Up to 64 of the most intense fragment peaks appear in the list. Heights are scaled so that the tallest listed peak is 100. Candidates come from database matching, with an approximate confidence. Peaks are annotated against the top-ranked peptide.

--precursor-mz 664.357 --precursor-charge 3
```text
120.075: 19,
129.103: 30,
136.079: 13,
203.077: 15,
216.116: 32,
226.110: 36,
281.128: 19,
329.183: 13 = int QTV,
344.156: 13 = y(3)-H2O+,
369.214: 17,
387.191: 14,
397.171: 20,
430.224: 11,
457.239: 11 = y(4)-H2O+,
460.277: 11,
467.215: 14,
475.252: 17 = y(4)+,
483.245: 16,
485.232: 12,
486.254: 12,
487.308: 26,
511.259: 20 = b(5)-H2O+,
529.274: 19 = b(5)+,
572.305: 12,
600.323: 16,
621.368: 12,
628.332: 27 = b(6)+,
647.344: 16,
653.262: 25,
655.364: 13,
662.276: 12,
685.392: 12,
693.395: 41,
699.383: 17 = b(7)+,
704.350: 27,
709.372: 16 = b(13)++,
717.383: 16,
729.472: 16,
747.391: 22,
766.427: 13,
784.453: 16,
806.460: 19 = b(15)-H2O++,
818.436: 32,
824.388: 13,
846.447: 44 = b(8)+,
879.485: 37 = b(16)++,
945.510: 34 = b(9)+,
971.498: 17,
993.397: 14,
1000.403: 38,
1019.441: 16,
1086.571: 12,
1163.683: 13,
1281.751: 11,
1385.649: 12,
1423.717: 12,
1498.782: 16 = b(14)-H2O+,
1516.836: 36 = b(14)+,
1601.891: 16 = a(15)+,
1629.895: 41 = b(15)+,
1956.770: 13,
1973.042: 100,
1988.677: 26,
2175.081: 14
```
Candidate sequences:
1. VEKGDVAFVKDQTVIQNT, high, 99%
Matched intensity: 30% | Backbone bonds with an ion: 9 of 17 | Protein match: Serotransferrin (TF, Q29443) | Neutral mass: 1990.049 Da

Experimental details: organism=Homo sapiens. The sample: run type: fraction series; strain: IHW09063; material: HLA-homozygous B lymphoblastoid cells; medium: RPMI with 15% fetal bovine serum and sodium pyruvate; extract: HLA-DQ-bound peptides (SPVL3 antibody affinity eluate); fraction: RP-HPLC fraction 19. Enzyme: none (no digestion step). Which instrument? TripleTOF 5600.